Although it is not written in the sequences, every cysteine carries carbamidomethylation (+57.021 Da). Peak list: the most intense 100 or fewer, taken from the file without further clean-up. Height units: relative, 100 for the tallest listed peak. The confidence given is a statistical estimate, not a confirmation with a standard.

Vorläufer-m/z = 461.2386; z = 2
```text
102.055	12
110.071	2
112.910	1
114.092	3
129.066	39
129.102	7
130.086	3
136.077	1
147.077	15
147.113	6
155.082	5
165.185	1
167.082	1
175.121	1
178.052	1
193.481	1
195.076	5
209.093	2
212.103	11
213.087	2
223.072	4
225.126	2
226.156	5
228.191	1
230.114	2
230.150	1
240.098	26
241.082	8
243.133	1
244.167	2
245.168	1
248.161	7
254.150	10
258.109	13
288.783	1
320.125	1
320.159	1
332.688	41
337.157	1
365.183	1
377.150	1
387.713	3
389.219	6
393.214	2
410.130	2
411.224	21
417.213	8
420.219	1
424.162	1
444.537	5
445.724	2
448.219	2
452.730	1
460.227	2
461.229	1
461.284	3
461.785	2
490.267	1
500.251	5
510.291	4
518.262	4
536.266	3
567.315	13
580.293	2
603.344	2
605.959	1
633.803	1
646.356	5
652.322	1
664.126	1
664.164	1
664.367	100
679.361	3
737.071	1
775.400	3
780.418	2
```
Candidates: {"EQPGVYTK": "99%"}
Modified residues: none | Calculated mass: 920.4603 Da | Precursor error: +2.5 ppm | Cleavages seen: 6 of 7 | Precursor neutral mass: 920.463 Da
Ions assigned: y1 = 147.113; y2 = 248.161; y3 = 411.224; y4 = 510.291; y5 = 567.315; y6 = 664.367; y6++ = 332.688; b2 = 258.109; y1-H2O = 129.102; y1-NH3 = 130.086; y2-H2O = 230.150; y3-H2O = 393.214; y6-H2O = 646.356; y7-NH3 = 775.400; y7-H2O++ = 387.713; b2-H2O = 240.098; b2-NH3 = 241.082; a1 = 102.055; a2 = 230.114; int. PG = 155.082; int. PGV = 254.150; int. GVY = 320.159; int. PGVY = 417.213; int. PGVYT = 518.262; immonium Y = 136.077

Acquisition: Taxonomy: Homo sapiens. The sample was digested using trypsin. Fragmentation type: HCD.